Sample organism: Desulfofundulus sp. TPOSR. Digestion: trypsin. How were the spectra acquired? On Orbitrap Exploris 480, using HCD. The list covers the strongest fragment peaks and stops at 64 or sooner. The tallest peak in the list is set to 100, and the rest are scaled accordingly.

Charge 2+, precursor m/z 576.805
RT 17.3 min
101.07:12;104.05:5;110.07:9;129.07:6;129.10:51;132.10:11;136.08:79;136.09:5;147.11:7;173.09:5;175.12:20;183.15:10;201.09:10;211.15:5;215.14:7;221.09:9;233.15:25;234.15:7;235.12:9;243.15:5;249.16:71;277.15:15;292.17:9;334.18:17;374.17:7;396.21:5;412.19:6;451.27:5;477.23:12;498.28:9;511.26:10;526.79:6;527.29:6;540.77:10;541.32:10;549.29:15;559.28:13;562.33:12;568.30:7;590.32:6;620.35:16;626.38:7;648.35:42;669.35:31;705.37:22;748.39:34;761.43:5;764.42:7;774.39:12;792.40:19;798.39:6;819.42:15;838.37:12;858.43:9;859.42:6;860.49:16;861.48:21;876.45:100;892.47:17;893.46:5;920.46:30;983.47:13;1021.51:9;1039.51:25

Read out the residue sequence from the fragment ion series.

Charge 2+ and m/z 576.805 put the neutral mass of the precursor at 1151.595 Da.

y series | from C-terminus | start H2O + H+ (19.018):
y1 147.11: +128.09 = K
y2 234.15: +87.04 = S
y4 477.23: +243.08 = a gap consistent with D + Q, or E + N
y5 590.32: +113.09 = L/I
y7 748.39: +158.07 = a gap consistent with A + S, or G + T
y8 819.42: +71.03 = A
y9 876.45: +57.03 = G
y10 1039.51: +163.06 = Y
The whole peptide (MH+) lies 113.09 above the last y ion, matching L/I

The b series goes from the N-terminus, and its starting value is a proton (1.007):
b2 277.15: +276.14 = a gap consistent with L/I + Y
b3 334.18: +57.03 = G

From these steps alone: LYGA[gap 158.07]L[gap 243.08]SK. Any L could be I.

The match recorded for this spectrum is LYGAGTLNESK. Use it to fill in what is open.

- GT: calculated 158.069, observed 158.07
- NE: calculated 243.086, observed 243.08
Total: 1151.582 Da calculated, 1151.595 Da from the precursor.

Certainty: 90%
Matched peaks:
101.07: internal GA-CO
129.07: internal GA
129.10: y1-H2O
136.08: imm Y
147.11: y1
215.14: internal TL
221.09: internal YG
234.15: y2
249.16: a2
277.15: b2
334.18: b3
477.23: y4
511.26: y10-H2O++
590.32: y5
748.39: y7
819.42: y8
858.43: y9-H2O
859.42: y9-NH3
876.45: y9
1021.51: y10-H2O
1039.51: y10